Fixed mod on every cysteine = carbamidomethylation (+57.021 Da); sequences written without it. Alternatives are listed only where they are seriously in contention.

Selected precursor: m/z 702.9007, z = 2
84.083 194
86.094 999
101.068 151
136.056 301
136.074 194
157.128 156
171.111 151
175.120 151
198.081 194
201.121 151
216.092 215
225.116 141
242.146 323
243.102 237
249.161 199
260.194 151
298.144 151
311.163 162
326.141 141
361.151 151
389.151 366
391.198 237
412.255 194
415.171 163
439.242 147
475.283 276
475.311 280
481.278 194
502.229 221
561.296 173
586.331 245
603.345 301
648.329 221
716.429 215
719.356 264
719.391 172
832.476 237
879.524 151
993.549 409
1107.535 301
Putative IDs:
1. IGLQNYLQSQIK (99%)
PTMs: none
Precursor mass error: +6.8 ppm
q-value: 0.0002
Precursor neutral mass: 1403.787 Da
Fragment matches: {"260.194": "y2", "475.283": "y4", "603.345": "y5", "716.429": "y6", "993.549": "y8", "561.296": "y9(2+)", "171.111": "b2", "412.255": "b4", "586.331": "y5-NH3", "391.198": "int(NYL)", "86.094": "imm L/I", "136.074": "imm Y"}

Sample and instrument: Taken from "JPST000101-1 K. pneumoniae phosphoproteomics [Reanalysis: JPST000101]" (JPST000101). Material from Klebsiella pneumoniae was analysed. Recorded for this sample: extract: phosphopeptide enrichment. Cleavage enzyme: trypsin. Recorded on TripleTOF 5600.